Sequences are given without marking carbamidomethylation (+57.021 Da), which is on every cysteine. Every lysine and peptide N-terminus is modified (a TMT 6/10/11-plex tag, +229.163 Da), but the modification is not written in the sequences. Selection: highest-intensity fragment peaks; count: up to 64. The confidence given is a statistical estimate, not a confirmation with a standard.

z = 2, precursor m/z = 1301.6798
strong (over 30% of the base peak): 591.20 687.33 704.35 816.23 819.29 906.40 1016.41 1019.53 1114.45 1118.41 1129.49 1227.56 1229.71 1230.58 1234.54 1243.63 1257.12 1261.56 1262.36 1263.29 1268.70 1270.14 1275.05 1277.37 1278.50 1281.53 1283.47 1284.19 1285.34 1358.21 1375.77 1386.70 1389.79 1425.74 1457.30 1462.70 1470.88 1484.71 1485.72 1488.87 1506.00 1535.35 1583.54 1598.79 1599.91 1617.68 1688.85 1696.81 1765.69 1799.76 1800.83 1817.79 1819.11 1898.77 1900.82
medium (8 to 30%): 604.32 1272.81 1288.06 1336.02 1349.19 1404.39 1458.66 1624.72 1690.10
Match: VFQT[+79.9663]EAELQEVISDLQSK
Estimated confidence: strong, 90%
Mods: phosphorylation on T4; Explained intensity: 50%; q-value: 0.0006; Protein: DNA repair protein RAD50 (RAD50, Q92878); Position in protein: 687-704; Measured neutral mass: 2601.345 Da
Peak identities:
| m/z | ion |
|---|---|
| 591.20 | y3+ |
| 604.32 | b3+ |
| 687.33 | b4-H3PO4+ |
| 704.35 | y4+ |
| 816.23 | b5-H3PO4+ |
| 819.29 | y5+ |
| 906.40 | y6+ |
| 1016.41 | b7-H3PO4+ |
| 1019.53 | y7+ |
| 1114.45 | b7+ |
| 1118.41 | y8+ |
| 1129.49 | b8-H3PO4+ |
| 1227.56 | b8+ |
| 1375.77 | y10+ |
| 1386.70 | b10-H3PO4+ |
| 1484.71 | b10+ |
| 1485.72 | b11-H3PO4+ |
| 1488.87 | y11+ |
| 1583.54 | b11+ |
| 1598.79 | b12-H3PO4+ |
| 1599.91 | b12-H3PO4+ isotope |
| 1617.68 | y12+ |
| 1688.85 | y13+ |
| 1696.81 | b12+ |
| 1800.83 | b14-H3PO4+ |
| 1817.79 | y14+ |
| 1898.77 | b14+ |
| 1900.82 | y15-H3PO4+ |

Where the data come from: The analysed material came from Homo sapiens. Sample conditions: strain: HEK293T; material: cells; extract: phosphopeptide enrichment (Fe-NTA); fraction: 6. The peptides come from proteins digested with trypsin. The instrument in this experiment was Orbitrap Fusion Lumos; ions were fragmented by CID. MS2 resolution: low (0.5 m/z tolerance).